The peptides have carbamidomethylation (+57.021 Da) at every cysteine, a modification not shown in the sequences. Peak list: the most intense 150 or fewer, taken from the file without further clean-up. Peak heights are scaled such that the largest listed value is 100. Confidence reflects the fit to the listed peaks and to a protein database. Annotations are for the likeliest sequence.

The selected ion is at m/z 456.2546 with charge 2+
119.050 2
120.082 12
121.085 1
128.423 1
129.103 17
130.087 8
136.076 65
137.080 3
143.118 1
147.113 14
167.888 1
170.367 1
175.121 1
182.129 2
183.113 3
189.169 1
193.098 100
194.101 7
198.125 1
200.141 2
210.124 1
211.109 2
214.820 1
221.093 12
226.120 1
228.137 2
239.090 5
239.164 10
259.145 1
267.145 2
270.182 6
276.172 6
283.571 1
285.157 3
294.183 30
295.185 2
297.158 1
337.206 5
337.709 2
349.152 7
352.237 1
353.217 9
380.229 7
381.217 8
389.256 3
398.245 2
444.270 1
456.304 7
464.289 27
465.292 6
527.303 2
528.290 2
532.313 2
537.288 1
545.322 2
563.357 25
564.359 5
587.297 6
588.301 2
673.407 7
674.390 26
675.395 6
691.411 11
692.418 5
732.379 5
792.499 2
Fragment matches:
120.082  F immonium
121.085  F immonium M+1
129.103  y1-H2O
130.087  y1-NH3
136.076  Y immonium
137.080  Y immonium M+1
147.113  y1
193.098  a2
194.101  a2 M+1
200.141  internal QV-CO
221.093  b2
228.137  internal QV
270.182  internal VGL
276.172  y2-H2O
285.157  internal QVG
294.183  y2
295.185  y2 M+1
349.152  b3
389.256  y3-H2O
464.289  y4
465.292  y4 M+1
563.357  y5
564.359  y5 M+1
674.390  y6-NH3
675.395  y6-NH3 M+1
691.411  y6
692.418  y6 M+1
Candidate peptides:
1. GYQVGLFK (99%)
Modified residues: none

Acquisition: The sample originates from Homo sapiens. Fragmented using HCD.